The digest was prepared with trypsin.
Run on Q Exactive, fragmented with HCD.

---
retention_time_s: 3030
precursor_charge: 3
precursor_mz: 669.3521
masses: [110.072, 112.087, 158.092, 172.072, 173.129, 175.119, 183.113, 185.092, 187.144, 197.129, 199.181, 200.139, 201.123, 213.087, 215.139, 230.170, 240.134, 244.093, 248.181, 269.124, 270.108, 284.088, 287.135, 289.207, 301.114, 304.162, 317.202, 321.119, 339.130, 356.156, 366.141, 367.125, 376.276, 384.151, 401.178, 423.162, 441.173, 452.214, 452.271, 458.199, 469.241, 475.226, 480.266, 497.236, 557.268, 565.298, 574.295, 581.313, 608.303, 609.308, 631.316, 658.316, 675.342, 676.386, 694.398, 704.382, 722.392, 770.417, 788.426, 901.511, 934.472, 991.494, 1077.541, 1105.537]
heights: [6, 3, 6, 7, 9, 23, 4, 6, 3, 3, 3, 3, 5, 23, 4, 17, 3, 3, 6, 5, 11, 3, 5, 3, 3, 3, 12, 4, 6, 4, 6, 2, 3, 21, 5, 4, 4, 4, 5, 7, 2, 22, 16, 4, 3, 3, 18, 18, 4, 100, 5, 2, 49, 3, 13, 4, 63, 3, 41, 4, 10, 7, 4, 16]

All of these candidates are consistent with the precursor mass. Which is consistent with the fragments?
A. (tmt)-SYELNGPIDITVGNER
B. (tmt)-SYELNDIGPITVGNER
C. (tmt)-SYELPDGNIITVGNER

Best fit: C
Matched b and y ions: 10 for A, 10 for B and 14 for C.

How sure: 99%
Ion assignments:
| m/z | ion |
|---|---|
| 112.087 | immonium R-17 |
| 158.092 | y1-17 |
| 172.072 | internal GN |
| 173.129 | internal TV-28 |
| 175.119 | y1 |
| 183.113 | internal TV-18 |
| 185.092 | internal PD-28 |
| 187.144 | internal IT-28 |
| 197.129 | internal IT-18 |
| 201.123 | internal TV |
| 213.087 | internal PD |
| 215.139 | internal IT |
| 230.170 | tag ion |
| 244.093 | internal NE |
| 270.108 | internal PDG |
| 287.135 | y2-17 |
| 289.207 | a1 |
| 301.114 | internal GNE |
| 304.162 | y2 |
| 317.202 | b1 |
| 384.151 | internal PDGN |
| 401.178 | y3-17 |
| 452.271 | a2 |
| 458.199 | y4-17 |
| 475.226 | y4 |
| 480.266 | b2 |
| 497.236 | internal PDGNI |
| 557.268 | y5-17 |
| 574.295 | y5 |
| 581.313 | a3 |
| 609.308 | b3 |
| 658.316 | y6-17 |
| 675.342 | y6 |
| 694.398 | a4 |
| 704.382 | b4-18 |
| 722.392 | b4 |
| 770.417 | y7-18 |
| 788.426 | y7 |
| 901.511 | y8 |
| 934.472 | b6 |
| 991.494 | b7 |
| 1077.541 | a8 |
| 1105.537 | b8 |